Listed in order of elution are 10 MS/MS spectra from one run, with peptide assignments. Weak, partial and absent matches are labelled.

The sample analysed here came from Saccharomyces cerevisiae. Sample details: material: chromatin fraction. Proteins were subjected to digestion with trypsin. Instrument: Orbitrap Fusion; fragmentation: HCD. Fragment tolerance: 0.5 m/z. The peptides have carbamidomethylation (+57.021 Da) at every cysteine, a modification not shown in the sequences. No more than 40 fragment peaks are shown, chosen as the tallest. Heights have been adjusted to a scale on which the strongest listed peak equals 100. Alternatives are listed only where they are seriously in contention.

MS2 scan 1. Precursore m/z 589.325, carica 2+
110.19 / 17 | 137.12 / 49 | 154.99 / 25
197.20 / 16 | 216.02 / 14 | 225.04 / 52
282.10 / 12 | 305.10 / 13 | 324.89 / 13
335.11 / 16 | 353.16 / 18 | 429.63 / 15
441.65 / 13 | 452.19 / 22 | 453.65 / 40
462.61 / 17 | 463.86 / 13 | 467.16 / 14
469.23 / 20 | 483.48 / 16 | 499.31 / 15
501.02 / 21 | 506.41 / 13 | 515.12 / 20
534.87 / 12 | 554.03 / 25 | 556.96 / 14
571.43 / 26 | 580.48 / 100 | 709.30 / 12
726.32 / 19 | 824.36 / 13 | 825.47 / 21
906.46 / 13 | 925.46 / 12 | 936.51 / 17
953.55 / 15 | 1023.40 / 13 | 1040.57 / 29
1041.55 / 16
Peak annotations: y1-H2O = 137.12, y1 = 154.99, a2 = 197.20, b2 = 225.04, b3-H2O = 335.11, b3 = 353.16, b4 = 452.19, y4 = 469.23, precursor-H2O²⁺ = 580.48, b7 = 709.30, y7 = 726.32, y8 = 825.47, b9-H2O = 906.46, y9-NH3 = 936.51, y9 = 953.55, b10 = 1023.40, y10 = 1040.57, y10 13C = 1041.55
Rank 1: HSQVGSINTVK(+8.01)
Posterior probability: 99%
Other contenders: none in contention
Chemical formula: C43[13C]6H84N14[15N]2O17; Observed mass: 1176.635 Da; Stretches of unproven order: G5-I7, N8-V10

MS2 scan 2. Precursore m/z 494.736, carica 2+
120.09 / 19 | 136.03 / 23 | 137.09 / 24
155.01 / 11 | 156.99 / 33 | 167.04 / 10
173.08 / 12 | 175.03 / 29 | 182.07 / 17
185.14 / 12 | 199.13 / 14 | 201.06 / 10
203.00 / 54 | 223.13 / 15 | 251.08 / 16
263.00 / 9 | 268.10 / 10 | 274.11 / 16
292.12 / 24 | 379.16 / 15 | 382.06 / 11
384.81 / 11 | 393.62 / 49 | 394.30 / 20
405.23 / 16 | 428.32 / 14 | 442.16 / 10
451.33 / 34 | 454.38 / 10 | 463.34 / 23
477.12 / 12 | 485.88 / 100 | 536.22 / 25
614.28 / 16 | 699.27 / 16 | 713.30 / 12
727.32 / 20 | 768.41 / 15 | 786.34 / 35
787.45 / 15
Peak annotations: immonium Y = 136.03, y1-H2O = 137.09, y1 = 155.01, a2 = 175.03, b2 = 203.00, y2-H2O = 274.11, y2 = 292.12, y6²⁺ = 393.62, y3 = 405.23, y7²⁺ = 451.33, precursor-H2O²⁺ = 485.88, y4 = 536.22, y5 = 699.27, y6 = 786.34, y6 13C = 787.45
Rank 1: SDSYMLHK(+8.01)
Posterior probability: 99%
Other contenders: none in contention
Chemical formula: C36[13C]6H65N9[15N]2O14S; Observed mass: 987.457 Da; Stretches of unproven order: none

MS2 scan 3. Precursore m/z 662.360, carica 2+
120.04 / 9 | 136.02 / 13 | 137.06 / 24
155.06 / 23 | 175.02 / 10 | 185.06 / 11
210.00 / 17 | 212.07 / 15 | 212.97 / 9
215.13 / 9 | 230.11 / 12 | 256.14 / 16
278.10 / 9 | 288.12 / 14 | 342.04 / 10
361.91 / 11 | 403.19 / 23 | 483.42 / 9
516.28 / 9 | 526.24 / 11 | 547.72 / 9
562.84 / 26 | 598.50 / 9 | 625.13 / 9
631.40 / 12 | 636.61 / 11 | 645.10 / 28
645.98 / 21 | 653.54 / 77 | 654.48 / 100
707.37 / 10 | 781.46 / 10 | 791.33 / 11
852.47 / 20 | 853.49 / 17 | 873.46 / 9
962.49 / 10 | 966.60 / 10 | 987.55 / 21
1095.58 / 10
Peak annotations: immonium F = 120.04, y1-H2O = 137.06, y1 = 155.06, b2-H2O = 212.07, b2 = 230.11, y2 = 256.14, b3-NH3 = 342.04, y3 = 403.19, y8²⁺ = 483.42, y4 = 516.28, b5-NH3 = 526.24, y9²⁺ = 547.72, y10²⁺ = 598.50, precursor-H2O²⁺ = 653.54, y6 = 781.46, b7-NH3 = 791.33, y7 = 852.47
Rank 1: QTEIAQHIFTK(+8.01)
Posterior probability: 99%
Other contenders: none in contention
Chemical formula: C53[13C]6H94N14[15N]2O18; Observed mass: 1322.705 Da; Stretches of unproven order: Q6-H7

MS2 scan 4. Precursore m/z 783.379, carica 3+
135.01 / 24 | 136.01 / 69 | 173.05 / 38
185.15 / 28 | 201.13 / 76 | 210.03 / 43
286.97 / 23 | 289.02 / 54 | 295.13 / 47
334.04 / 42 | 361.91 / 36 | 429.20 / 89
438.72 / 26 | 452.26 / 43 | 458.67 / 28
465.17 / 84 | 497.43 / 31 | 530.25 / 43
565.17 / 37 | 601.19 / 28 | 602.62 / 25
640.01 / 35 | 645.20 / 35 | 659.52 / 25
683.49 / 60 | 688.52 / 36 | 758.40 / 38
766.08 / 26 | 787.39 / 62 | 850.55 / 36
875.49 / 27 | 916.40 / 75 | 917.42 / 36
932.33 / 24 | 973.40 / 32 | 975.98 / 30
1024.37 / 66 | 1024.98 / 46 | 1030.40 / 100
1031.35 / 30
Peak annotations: b2²⁺ = 136.01, y4 = 429.20, b8²⁺ = 458.67, y5 = 530.25, b5 = 601.19, b10²⁺ = 602.62, y6 = 645.20, b11²⁺ = 659.52, y7 = 758.40, b7 = 787.39, b8 = 916.40, b8 13C = 917.42, y9 = 973.40, y10 = 1030.40, y10 13C = 1031.35
Rank 1: RLSDESVECQIGSQLDTPQGK via the M+1 peak
Posterior probability: 99%
Other contenders: none in contention
Chemical formula: C95H159N29O38S; Observed mass: 2347.115 Da (M+1 peak); Stretches of unproven order: R1-L2, S3-E5, S6-V7, C9-Q10, S13-Q14, P18-K21

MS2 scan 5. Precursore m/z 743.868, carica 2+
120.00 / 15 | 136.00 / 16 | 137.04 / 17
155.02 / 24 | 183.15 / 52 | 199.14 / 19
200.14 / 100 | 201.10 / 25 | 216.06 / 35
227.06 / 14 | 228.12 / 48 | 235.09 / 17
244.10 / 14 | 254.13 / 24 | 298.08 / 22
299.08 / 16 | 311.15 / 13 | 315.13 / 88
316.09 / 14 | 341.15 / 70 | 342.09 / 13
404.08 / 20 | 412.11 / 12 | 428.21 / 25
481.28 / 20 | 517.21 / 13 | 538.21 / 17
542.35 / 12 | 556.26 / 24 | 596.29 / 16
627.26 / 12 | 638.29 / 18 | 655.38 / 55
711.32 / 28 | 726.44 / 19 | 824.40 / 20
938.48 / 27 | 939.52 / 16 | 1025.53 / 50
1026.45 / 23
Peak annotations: immonium F = 120.00, y1-H2O = 137.04, y1 = 155.02, b2 = 200.14, y2 = 254.13, b3-NH3 = 298.08, b3 = 315.13, y4 = 481.28, y5 = 596.29, y6 = 711.32, y7 = 824.40, y8 = 938.48, y8 13C = 939.52, y9 = 1025.53, y9 13C = 1026.45
Rank 1: AQDFSNLDDNIVK(+8.01)
Posterior probability: 99%
Other contenders: none in contention
Chemical formula: C57[13C]6H99N15[15N]2O24; Observed mass: 1485.721 Da; Stretches of unproven order: A1-Q2, N10-I11

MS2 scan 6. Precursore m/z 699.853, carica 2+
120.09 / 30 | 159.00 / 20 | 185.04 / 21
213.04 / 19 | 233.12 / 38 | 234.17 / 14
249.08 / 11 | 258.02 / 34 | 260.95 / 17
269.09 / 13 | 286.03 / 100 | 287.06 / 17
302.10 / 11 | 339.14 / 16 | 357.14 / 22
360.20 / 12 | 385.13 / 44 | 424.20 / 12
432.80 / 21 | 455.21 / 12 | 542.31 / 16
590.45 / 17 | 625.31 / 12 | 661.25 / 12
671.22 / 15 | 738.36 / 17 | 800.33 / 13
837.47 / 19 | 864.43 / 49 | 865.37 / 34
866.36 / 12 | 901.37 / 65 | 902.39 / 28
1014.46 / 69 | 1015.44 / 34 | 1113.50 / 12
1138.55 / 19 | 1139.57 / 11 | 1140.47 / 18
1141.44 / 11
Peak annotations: immonium W = 159.00, a3 = 258.02, y2 = 269.09, b3 = 286.03, a4 = 357.14, b4 = 385.13, y3 = 455.21, y4 = 542.31, y5 = 671.22, y6 = 800.33, y7 = 901.37, y7 13C = 902.39, y8 = 1014.46, y8 13C = 1015.44, y9 = 1113.50
Rank 1: GDLVITEESWNK(+8.01)
Posterior probability: 99%
Other contenders: none in contention
Chemical formula: C55[13C]6H95N13[15N]2O22; Observed mass: 1397.691 Da; Stretches of unproven order: G1-L3, N11-K12

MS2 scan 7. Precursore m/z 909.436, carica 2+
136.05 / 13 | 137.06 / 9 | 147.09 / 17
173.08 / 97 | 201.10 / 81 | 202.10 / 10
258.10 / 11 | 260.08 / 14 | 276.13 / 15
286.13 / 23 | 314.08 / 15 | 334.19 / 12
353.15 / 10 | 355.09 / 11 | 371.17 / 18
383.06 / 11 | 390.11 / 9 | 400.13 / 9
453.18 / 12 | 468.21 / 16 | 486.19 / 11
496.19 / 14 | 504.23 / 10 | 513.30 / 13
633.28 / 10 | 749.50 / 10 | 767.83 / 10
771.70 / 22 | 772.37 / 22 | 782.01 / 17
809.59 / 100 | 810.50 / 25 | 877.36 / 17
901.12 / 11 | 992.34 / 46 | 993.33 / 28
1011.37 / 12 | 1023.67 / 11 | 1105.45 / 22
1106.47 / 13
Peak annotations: y1 = 147.09, a2 = 173.08, b2 = 201.10, y2 = 260.08, a3 = 286.13, b3 = 314.08, y3-H2O = 371.17, b5-H2O = 468.21, b5 = 486.19, y5 = 633.28, y14²⁺ = 809.59, y7 = 877.36, y8 = 992.34, y8 13C = 993.33, y9 = 1105.45, y9 13C = 1106.47
Rank 1: SIIN(+0.98)GINIDEDDEEIK
Posterior probability: 95%
Other contenders: none in contention
Chemical formula: C76H124N18O33; Observed mass: 1816.857 Da; Stretches of unproven order: S1-I2, N4-G5, I6-N7, E10-D11, D12-E14

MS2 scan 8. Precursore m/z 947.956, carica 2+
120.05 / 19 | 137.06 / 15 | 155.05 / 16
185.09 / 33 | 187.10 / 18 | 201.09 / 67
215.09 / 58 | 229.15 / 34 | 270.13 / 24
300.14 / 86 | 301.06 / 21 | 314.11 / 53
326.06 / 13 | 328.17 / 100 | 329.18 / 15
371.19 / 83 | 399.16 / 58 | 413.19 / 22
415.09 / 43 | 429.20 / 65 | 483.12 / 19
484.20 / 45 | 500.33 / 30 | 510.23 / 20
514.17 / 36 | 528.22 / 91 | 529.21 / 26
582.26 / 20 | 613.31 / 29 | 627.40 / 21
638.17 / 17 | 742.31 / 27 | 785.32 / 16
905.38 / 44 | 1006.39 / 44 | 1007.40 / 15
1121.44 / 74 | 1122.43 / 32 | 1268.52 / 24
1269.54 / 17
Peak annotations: immonium F = 120.05, y1-H2O = 137.06, y1 = 155.05, a2 = 187.10, b2 = 215.09, y2 = 270.13, a3 = 300.14, b3 = 328.17, y3 = 371.19, b4 = 399.16, y4 = 484.20, b5-H2O = 510.23, b5 = 528.22, b5 13C = 529.21, y5 = 613.31, b6 = 627.40, y6 = 742.31, y7 = 905.38, y8 = 1006.39, y8 13C = 1007.40, y9 = 1121.44, y9 13C = 1122.43, y10 = 1268.52, y10 13C = 1269.54
Rank 1: VDIAEVFDTYEEITDK(+8.01)
Posterior probability: 99%
Other contenders: none in contention
Chemical formula: C78[13C]6H127N15[15N]2O32; Observed mass: 1893.897 Da; Stretches of unproven order: V1-D2

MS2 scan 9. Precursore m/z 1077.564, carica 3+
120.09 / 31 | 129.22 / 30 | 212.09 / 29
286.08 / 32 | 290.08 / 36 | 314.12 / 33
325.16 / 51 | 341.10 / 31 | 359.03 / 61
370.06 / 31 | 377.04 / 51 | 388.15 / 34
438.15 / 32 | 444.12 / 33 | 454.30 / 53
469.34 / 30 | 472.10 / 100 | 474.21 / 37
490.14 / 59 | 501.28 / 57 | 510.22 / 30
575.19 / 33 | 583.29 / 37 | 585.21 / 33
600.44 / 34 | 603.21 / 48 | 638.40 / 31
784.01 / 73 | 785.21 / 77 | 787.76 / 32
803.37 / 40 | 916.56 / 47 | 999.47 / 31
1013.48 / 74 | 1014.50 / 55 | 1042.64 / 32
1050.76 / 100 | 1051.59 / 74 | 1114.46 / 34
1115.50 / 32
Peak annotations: b2 = 290.08, b3 = 377.04, y3 = 388.15, b4-H2O = 472.10, b4 = 490.14, y4 = 501.28, b5-H2O = 585.21, b5 = 603.21, y5 = 638.40, y7 = 916.56, b9-H2O = 999.47, y8 = 1013.48, y8 13C = 1014.50, y18²⁺ = 1050.76, y9 = 1114.46
Rank 1: ECSLILEATLPNLLSYNIATPDYHLLQK via the M+1 peak
Posterior probability: 80%
Other contenders: ECSLILEATLPN(+0.98)LLSYNIATPDYHLLQK (5%)
The 1 Da shift has two readings: isotope or deamidation.
Observed mass: 3229.670 Da (M+1 peak)

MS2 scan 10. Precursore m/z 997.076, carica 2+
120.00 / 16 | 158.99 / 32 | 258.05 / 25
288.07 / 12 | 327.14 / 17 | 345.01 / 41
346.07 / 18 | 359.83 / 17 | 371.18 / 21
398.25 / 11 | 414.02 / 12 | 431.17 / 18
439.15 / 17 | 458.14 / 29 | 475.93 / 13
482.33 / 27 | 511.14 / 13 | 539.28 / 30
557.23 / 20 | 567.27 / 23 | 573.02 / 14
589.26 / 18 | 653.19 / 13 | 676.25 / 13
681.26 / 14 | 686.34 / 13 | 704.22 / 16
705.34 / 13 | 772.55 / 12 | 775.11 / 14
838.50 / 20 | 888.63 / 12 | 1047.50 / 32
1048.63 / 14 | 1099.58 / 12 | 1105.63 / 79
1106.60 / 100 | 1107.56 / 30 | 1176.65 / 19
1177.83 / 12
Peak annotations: immonium F = 120.00, b2 = 158.99, b4-H2O = 327.14, b4 = 345.01, b5 = 458.14, b6-H2O = 539.28, b6 = 557.23, y5 = 567.27, y12²⁺ = 589.26, a7 = 676.25, b7-H2O = 686.34, b7 = 704.22, y8 = 838.50, y11 = 1105.63, y12 = 1176.65, y12 13C = 1177.83
Rank 1: SAADIVFLAPGLSAIIDALK(+8.01)
Posterior probability: 90%
Other contenders: none in contention
Chemical formula: C86[13C]6H153N19[15N]2O27; Observed mass: 1992.137 Da; Stretches of unproven order: S1-A2, A3-D4, P10-L12, S13-I15, I16-K20